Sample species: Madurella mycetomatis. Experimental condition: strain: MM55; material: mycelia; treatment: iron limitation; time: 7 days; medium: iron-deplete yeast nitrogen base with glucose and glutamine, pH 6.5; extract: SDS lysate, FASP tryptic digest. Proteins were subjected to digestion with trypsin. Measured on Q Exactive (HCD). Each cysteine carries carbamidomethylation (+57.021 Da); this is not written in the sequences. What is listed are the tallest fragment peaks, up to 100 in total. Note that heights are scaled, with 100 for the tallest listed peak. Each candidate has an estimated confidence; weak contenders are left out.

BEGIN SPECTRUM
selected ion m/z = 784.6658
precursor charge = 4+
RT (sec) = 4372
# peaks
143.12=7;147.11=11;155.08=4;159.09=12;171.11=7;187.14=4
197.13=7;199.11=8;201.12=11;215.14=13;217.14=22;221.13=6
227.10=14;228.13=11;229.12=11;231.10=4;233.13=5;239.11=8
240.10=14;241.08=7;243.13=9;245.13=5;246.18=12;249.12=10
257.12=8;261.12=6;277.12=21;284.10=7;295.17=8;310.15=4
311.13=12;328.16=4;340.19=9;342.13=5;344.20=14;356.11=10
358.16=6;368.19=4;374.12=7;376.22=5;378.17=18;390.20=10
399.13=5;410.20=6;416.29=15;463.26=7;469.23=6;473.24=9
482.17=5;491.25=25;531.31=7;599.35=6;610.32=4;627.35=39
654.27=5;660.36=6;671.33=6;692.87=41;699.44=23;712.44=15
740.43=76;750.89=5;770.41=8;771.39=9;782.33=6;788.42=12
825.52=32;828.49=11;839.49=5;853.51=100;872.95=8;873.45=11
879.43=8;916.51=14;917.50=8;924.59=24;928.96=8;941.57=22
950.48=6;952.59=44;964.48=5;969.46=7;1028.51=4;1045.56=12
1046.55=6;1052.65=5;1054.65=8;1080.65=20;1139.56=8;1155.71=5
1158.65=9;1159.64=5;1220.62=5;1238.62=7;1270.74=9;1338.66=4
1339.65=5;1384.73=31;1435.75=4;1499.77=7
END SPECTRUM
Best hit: LRDIELLVQQAVEEDPELEKQEDGLVK (0.99)
PTMs: none
Elemental formula: C136H227N35O49
Theoretical neutral mass: 3134.6347 Da
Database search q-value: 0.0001
From protein: Microtubule integrity protein mal3 (MMYC01_207854, A0A175W071)
Residues: 207-233
Measured neutral mass: 3134.634 Da
Order taken from the database: L1-E5, P16-E17, G24-L25
Fragment annotation: [(147.11, "y(1)"), (246.18, "y(2)"), (416.29, "y(4)"), (531.31, "y(5)"), (660.36, "y(6)"), (788.42, "y(7)"), (916.51, "y(8)"), (1045.56, "y(9)"), (1158.65, "y(10)"), (1384.73, "y(12)"), (692.87, "y(12)++"), (1499.77, "y(13)"), (879.43, "y(15)++"), (928.96, "y(16)++"), (964.48, "y(17)++"), (1028.51, "y(18)++"), (627.35, "b(5)"), (740.43, "b(6)"), (853.51, "b(7)"), (952.59, "b(8)"), (1080.65, "b(9)"), (770.41, "y(7)-H2O"), (771.39, "y(7)-NH3"), (368.19, "b(3)-NH3"), (610.32, "b(5)-NH3"), (599.35, "a(5)"), (712.44, "a(6)"), (825.52, "a(7)"), (924.59, "a(8)"), (1052.65, "a(9)"), (143.12, "internal-AV-CO"), (171.11, "internal-AV"), (199.11, "internal-PE-CO"), (201.12, "internal-DI-CO"), (215.14, "internal-IE-CO"), (227.10, "internal-PE"), (228.13, "internal-VQ"), (229.12, "internal-DI"), (243.13, "internal-IE"), (257.12, "internal-QQ"), (328.16, "internal-QQA"), (340.19, "internal-PEL"), (342.13, "internal-EDP"), (356.11, "internal-EED-H2O"), (358.16, "internal-DIE"), (374.12, "internal-EED"), (469.23, "internal-PELE")]